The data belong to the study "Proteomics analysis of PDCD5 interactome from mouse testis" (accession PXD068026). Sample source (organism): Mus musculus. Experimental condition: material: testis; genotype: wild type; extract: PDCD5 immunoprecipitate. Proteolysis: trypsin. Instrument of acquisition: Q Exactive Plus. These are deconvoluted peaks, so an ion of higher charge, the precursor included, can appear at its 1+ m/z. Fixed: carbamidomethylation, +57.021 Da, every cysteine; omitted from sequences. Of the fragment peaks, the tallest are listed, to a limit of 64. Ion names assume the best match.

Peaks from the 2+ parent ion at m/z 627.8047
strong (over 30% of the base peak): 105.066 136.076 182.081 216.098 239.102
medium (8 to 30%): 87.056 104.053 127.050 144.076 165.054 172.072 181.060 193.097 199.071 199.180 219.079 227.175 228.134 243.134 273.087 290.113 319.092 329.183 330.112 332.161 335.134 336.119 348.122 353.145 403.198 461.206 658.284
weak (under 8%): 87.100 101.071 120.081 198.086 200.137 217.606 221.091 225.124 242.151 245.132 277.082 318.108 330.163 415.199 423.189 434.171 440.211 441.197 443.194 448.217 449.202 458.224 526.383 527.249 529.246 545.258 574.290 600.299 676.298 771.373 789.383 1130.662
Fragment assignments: 87.06: imm N; 101.07: imm Q; 104.05: imm M; 136.08: imm Y; 144.08: int. NG-CO; 172.07: int. NG; 182.08: y1+; 198.09: b2-H2O+; 199.07: b2-NH3+; 199.18: int. LI-CO; 200.14: int. IN-CO; 216.10: b2+; 219.08: int. SM; 221.09: y2-H2O+; 225.12: int. IE-H2O; 227.18: int. LI; 228.13: int. IN; 239.10: y2+; 242.15: int. QI; 243.13: int. IE; 245.13: int. ML; 329.18: b3+; 330.11: int. ESM-H2O; 330.16: int. IES; 332.16: int. SML; 335.13: y3-H2O+; 336.12: y3-NH3+; 348.12: int. ESM; 353.15: y3+; 440.21: b4-H2O+; 441.20: b4-NH3+; 448.22: y4-H2O+; 449.20: y4-NH3+; 458.22: b4+; 461.21: int. IESM; 527.25: b5-H2O+; 545.26: b5+; 658.28: b6-H2O+; 676.30: b6+; 771.37: b7-H2O+; 789.38: b7+
Best match: SQIESMLINGY, almost certain, 99%
Mods: none | Formula: C54H87N13O19S | Mass error: -1.1 ppm | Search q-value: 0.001 | Protein match: T-complex protein 1 subunit alpha (Tcp1, P11983) | Position in protein: 204-214 | Species: Mus musculus | Neutral mass: 1253.595 Da | Specificity: one end was not made by the enzyme | Order not fixed by the main ion series: S1-Q2